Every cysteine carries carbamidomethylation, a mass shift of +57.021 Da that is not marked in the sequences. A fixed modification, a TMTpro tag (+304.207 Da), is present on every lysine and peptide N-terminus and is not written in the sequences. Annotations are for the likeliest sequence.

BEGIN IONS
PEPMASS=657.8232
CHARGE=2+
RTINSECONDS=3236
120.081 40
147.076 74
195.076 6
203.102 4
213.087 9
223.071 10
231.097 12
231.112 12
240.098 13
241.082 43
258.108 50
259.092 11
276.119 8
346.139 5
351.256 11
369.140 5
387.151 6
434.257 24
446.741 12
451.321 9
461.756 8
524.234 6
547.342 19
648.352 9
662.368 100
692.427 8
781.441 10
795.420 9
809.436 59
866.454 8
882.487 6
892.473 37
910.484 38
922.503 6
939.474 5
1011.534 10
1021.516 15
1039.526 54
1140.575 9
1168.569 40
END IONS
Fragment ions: 662.368 [b3]; 147.076 [y1]; 809.436 [b4]; 1039.526 [b6]; 258.108 [y2-H2O]; 1168.569 [b7]; 120.081 [imm(F)]; 910.484 [b5]; 892.473 [b5-H2O]; 434.257 [b1]; 547.342 [b2]; 1021.516 [b6-H2O]; 231.097 [internal TE]; 259.092 [y2-NH3]; 1011.534 [a6]; 781.441 [a4]; 213.087 [internal TE-H2O]; 1140.575 [a7]; 276.119 [y2]; 387.151 [y3-H2O]; 882.487 [a5]; 203.102 [internal TE-CO]
Candidate peptides:
* ELDFTEEQ (0.99)
Modifications: only the fixed ones; Formula: C51[13C]7H88N10[15N]2O22; Monoisotopic mass: 1313.6312 Da; Precursor error: +0.5 ppm; Backbone bonds with an ion: 7 of 7; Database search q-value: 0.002; Source protein: Ankyrin-2 (Ank2, Q8C8R3); Residues: 3543-3550; Observed mass: 1313.632 Da; Specificity: one end was not made by the enzyme; Order not shown by the fragments: none

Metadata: The sample was obtained from Mus musculus. Experimental condition: extract: streptavidin-enriched biotinylated proteins; fraction: fraction 1. Digestion: trypsin. The spectra were recorded with HCD fragmentation.